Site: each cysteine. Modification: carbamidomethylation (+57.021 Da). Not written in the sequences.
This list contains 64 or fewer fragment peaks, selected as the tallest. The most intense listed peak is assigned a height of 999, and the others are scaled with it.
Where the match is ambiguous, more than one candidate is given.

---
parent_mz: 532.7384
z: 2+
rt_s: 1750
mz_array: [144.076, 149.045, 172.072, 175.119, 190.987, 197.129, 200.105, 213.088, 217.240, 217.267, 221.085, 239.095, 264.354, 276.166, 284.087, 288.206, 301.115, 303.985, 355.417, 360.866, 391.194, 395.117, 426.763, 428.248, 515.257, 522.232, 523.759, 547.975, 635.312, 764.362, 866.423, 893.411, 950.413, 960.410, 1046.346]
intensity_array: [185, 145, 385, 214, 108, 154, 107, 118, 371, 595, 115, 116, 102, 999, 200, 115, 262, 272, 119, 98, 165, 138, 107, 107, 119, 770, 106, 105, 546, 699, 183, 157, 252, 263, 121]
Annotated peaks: y1 +R (175.12), y2 +T (276.17), y3 +D (391.19), y4 +M (522.23), y5 +I (635.31), y6 +E (764.36), y7 +E (893.41), y8 +G (950.41), b2 +NG (172.07), b3 +E (301.12), b3-17 (284.09), a2 (144.08)
Candidate: NGEEIMDTR [99%]
Modifications: none
Formula: C41H69N13O18S
Calculated mass: 1063.4604 Da
Error: +1.7 ppm
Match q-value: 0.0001
Protein match: Neuroplastin (nptna, A0AB32TFA1)
Protein's organism: Danio rerio
Precursor neutral mass: 1063.462 Da

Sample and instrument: The sample was prepared from Danio rerio. Conditions of this sample: material: photoreceptor outer segments (retina); genotype: bbs1 knockout; time: adult, 5 months; extract: sucrose gradient enriched outer segments. The protease used was trypsin. Instrument: Q Exactive HF; fragmentation: HCD.